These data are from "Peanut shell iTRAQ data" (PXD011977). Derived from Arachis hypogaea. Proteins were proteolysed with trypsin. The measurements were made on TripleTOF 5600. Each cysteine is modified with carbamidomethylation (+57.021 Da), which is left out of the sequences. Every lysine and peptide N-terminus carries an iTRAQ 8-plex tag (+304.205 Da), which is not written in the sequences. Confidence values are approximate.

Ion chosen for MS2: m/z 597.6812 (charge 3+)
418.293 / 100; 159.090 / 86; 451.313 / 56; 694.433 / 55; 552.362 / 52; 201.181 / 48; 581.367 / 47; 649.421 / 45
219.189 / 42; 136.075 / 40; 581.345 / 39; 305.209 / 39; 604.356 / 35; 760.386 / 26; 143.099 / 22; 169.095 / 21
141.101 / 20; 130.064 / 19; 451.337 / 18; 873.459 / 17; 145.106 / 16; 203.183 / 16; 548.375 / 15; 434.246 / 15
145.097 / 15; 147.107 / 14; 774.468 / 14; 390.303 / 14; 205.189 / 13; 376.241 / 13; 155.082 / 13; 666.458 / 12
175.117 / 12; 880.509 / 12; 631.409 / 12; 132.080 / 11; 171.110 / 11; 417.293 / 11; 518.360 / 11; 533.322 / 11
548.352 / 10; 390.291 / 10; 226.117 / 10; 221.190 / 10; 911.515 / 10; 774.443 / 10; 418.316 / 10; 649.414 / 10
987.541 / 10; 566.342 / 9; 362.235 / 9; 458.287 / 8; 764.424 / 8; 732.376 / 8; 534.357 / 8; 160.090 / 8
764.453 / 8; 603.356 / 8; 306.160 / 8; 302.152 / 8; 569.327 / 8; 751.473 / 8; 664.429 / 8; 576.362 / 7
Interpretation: IYLWFDPTK
Estimated confidence: very high
Modifications: only the fixed ones | Calculated mass: 1790.0228 Da | Precursor error: -0.6 ppm | Cleavages seen: 8 of 8 | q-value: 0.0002 | Measured neutral mass: 1790.022 Da | Order taken from the database: none
Peak identities:
136.075	Imm-Y
159.090	Imm-W
305.209	tag ion
390.303	a1
418.293	b1
451.313	y1
534.357	y2-H2O
552.362	y2
581.367	b2
631.409	y3-H2O
649.421	y3
666.458	a3
694.433	b3
764.453	y4
880.509	b4
911.515	y5